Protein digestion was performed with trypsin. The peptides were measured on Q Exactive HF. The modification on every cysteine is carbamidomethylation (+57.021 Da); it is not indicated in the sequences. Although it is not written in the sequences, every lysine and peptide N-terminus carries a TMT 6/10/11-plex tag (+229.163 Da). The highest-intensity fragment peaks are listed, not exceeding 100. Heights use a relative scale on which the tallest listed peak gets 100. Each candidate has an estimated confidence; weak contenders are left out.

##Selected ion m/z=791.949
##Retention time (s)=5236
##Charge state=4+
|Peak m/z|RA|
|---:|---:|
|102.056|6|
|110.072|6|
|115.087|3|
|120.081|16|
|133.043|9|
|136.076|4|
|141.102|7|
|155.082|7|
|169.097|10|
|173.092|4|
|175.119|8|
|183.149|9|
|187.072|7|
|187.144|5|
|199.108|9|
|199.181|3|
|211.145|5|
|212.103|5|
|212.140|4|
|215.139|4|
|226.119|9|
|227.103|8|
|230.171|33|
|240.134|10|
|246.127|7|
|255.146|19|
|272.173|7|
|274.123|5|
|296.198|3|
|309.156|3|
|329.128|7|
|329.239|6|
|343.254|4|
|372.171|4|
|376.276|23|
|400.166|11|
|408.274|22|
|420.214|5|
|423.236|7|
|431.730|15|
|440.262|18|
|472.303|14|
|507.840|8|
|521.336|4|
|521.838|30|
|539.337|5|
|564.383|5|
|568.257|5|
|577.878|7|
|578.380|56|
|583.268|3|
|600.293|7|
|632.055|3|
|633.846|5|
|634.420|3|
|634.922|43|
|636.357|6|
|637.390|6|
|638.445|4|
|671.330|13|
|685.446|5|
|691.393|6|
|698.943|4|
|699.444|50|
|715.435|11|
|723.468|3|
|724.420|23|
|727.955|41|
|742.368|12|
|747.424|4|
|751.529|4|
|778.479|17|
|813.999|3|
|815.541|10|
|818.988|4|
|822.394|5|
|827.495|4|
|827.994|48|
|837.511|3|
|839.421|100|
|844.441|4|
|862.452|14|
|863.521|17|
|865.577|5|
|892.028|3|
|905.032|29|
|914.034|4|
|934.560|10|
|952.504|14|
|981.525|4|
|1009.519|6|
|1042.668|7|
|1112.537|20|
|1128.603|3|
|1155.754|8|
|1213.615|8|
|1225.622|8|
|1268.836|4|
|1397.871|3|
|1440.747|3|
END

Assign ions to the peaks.
y1+ = 175.12 | y2+ = 272.17 | y4+ = 440.26 | y5+ = 600.29 | y6+ = 671.33 | y7+ = 742.37 | y8+ = 839.42 | y8++ = 420.21 | y9+ = 952.50 | y10+ = 1112.54 | y11+ = 1225.62 | b1+ = 343.25 | b3+ = 815.54 | b3++ = 408.27 | b4++ = 472.30 | b5+ = 1042.67 | b5++ = 521.84 | b6+ = 1155.75 | b6++ = 578.38 | b7+ = 1268.84 | b7++ = 634.92 | b8+ = 1397.87 | b8++ = 699.44 | b9++ = 727.96 | b11++ = 827.99 | b12++ = 863.52 | b13++ = 914.03 | y2-NH3+ = 255.15 | y4-NH3+ = 423.24 | y5-NH3+ = 583.27 | y8-NH3+ = 822.39 | b11-H2O++ = 818.99 | b13-H2O++ = 905.03 | internal PA-CO = 141.10 | internal AT-H2O = 155.08 | internal PA = 169.10 | internal AT = 173.09 | internal LP-CO = 183.15 | internal EG = 187.07 | internal TL-CO = 187.14 | internal LP = 211.15 | internal TL = 215.14 | internal PAA = 240.13 | internal LC-CO = 246.13 | internal LC = 274.12 | internal ACP = 329.13 | internal PAAC = 400.17 | internal PAACPA = 568.26 | imm E = 102.06 | imm C(cam) = 133.04 | whole tag = 230.17

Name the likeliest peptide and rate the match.
1. LKDQVLLEGEAATLLCLPAACPAPR: near certain, 99%

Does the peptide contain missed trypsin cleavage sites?
1 skipped, after K2.